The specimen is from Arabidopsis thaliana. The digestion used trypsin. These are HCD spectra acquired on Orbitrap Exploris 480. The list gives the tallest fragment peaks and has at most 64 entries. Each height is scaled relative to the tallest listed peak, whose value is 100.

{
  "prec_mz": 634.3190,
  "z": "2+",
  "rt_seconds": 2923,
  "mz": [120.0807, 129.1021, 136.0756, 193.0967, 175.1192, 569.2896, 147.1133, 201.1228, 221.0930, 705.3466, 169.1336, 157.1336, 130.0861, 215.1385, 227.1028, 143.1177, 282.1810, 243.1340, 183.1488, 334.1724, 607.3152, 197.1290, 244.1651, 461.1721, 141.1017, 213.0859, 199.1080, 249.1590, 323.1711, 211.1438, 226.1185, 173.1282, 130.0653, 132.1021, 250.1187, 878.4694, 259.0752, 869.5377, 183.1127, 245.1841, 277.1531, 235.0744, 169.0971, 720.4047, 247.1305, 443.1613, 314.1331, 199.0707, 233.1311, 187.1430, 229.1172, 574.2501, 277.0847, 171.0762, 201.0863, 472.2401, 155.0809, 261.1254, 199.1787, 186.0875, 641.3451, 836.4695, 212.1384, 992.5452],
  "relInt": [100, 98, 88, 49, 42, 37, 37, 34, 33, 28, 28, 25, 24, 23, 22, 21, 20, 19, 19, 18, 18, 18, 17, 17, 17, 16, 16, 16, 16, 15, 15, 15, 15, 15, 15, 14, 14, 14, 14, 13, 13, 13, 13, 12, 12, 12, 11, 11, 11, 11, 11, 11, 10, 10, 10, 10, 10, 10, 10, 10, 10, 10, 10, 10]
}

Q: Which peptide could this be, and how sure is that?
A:
- EM[Oxidation]LSAIFDVAR (95%)

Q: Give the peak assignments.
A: imm F = 120.0807, y(1) = 175.1192, y(5) = 607.3152, b(2)-64 = 213.0859, y(8) = 878.4694, b(2)-18 = 259.0752, y(6) = 720.4047, b(2) = 277.0847

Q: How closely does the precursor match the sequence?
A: With a calculated m/z of 634.3212, the error comes to -3.4 ppm.